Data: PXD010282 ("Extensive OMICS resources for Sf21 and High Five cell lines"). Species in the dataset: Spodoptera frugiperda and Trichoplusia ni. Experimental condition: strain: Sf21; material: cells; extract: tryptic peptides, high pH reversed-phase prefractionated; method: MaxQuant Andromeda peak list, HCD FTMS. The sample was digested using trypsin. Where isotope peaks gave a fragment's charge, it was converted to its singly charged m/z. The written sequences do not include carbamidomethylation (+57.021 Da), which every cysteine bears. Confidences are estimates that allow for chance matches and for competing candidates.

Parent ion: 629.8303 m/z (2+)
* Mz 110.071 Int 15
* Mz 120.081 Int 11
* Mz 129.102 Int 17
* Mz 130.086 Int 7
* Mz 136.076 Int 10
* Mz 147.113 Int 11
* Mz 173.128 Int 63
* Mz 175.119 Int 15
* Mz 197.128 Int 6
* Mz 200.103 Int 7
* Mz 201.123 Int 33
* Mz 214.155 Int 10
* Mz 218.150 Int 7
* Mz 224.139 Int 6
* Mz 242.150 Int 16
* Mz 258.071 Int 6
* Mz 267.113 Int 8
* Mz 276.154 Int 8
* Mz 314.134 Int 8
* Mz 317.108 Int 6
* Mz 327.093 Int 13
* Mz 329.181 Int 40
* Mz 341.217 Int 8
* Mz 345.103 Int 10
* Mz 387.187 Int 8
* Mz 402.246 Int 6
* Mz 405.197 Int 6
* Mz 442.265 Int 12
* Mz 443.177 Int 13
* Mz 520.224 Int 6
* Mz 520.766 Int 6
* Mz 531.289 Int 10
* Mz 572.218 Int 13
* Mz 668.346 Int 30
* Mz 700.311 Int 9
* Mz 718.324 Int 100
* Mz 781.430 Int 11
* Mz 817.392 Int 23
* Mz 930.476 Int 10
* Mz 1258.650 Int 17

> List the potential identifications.
- SLQLVPTDEEK - confident, 99%

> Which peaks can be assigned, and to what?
{"y1-H2O": 129.102, "y1-NH3": 130.086, "y1": 147.113, "a2": 173.128, "internal VP": 197.128, "b2": 201.123, "internal LQ-CO": 214.155, "internal LQ": 242.150, "y2": 276.154, "internal PTD": 314.134, "b3": 329.181, "internal QLV": 341.217, "y3-H2O": 387.187, "y3": 405.197, "b4": 442.265, "internal PTDE": 443.177, "y4": 520.224, "y9-H2O^2": 520.766, "internal PTDEE": 572.218, "y6-H2O": 700.311, "y6": 718.324, "y7": 817.392, "y8": 930.476, "parent": 1258.650}